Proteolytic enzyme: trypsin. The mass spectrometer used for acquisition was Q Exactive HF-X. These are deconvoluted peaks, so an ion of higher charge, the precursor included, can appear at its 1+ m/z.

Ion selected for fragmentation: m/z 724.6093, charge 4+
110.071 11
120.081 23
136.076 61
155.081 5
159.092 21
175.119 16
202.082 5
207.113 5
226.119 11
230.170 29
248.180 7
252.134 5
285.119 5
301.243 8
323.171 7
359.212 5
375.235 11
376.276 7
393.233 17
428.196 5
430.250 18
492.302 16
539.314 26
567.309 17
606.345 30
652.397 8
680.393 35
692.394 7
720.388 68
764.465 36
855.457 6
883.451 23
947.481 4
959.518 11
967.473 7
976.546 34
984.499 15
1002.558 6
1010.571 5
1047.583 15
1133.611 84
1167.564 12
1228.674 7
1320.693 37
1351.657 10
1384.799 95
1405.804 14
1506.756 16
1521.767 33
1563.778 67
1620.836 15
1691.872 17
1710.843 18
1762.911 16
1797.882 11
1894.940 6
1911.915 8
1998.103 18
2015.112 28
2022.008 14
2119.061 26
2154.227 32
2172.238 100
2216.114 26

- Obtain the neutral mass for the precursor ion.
  By the relation M = (m/z − 1.00728) × 4, M is 2894.408 Da.

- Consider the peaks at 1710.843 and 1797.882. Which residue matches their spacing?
  Observed 87.039, residue mass 87.032, matched to serine (S).

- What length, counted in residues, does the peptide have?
  A total of 21 residues.

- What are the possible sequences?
  [+229.1629]-YVNNYTNSFGGEWSAPDTMK[+229.1629]R (99%)

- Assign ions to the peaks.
  imm F at 120.081, imm Y at 136.076, imm W at 159.092, y1 at 175.119, internal-NS at 202.082, cleaved tag at 230.170, b1 at 393.233, b2 at 492.302, b3 at 606.345, a4 at 692.394, b4 at 720.388, y4 at 764.465, a5 at 855.457, b5 at 883.451, y6-NH3 at 959.518, b6-NH3 at 967.473, y6 at 976.546, b6 at 984.499, y7 at 1047.583, b8-H2O at 1167.564, y9 at 1320.693, y11 at 1506.756, y12 at 1563.778, y13 at 1710.843, y14 at 1797.882, y15 at 1911.915